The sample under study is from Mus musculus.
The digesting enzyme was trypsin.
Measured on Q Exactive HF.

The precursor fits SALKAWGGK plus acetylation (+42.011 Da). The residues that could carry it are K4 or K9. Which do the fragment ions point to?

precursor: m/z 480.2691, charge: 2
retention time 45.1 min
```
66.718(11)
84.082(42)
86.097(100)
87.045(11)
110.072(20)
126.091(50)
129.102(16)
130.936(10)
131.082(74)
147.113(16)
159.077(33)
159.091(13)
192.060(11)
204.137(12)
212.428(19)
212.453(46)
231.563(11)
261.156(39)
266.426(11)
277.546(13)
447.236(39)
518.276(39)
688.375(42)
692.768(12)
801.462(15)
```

Take y3 at 261.156, y4 at 447.236 and y5 at 518.276: this evidence fits K4 and not K9. Site assignment: K4 (SALK(ac)AWGGK).

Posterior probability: 99%
Matched peaks: immonium K-NH3 84.08, immonium L/I 86.10, immonium K(ac)-NH3 126.09, y1-H2O 129.10, a2 131.08, y1 147.11, b2 159.08, immonium W 159.09, y2 204.14, y3 261.16, y4 447.24, y5 518.28, y6 688.38, y7 801.46